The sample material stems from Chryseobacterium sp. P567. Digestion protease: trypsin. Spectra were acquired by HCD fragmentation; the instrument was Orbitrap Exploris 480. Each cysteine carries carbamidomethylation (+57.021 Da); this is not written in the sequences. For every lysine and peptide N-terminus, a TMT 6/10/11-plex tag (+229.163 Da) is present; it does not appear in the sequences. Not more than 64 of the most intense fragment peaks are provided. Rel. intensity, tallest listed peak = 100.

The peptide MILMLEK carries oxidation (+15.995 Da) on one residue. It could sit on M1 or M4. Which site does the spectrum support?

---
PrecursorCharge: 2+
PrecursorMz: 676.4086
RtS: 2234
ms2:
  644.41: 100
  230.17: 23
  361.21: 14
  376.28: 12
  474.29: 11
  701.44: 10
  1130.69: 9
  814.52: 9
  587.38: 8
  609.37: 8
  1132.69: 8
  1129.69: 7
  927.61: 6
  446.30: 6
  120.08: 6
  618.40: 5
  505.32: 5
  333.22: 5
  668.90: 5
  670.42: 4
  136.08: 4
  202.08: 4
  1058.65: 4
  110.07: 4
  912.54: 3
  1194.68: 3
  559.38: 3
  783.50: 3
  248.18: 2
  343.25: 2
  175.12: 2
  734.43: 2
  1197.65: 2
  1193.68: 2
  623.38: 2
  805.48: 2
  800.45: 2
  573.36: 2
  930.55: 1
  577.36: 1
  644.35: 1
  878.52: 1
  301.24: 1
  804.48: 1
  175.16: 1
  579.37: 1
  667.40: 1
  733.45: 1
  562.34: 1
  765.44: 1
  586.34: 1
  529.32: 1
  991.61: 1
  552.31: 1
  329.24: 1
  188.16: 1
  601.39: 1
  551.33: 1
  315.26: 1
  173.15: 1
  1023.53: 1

Ion(s) b1 at 361.21, b2 at 474.29 and b3 at 587.38: match for M4, no match for M1. M4 bears the modification, and the peptide is MILM[Oxidation]LEK.

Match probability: 0.99
Explained peaks: y1 +K at 376.28; y2 +E at 505.32; y3 +L at 618.40; y4 +M[Oxidation] at 765.44; y5 +L at 878.52; y6 +I at 991.61; b1 +M at 361.21; b2 +I at 474.29; b3 +L at 587.38; y4-CH4SO at 701.44; y5-CH4SO at 814.52; y6-CH4SO at 927.61; b4-CH4SO at 670.42; b5-CH4SO at 783.50; b6-CH4SO at 912.54; a1 at 333.22; a2 at 446.30; a3 at 559.38; precursor-CH4SO²⁺ at 644.41; precursor-H2O²⁺ at 667.40; tag ion at 230.17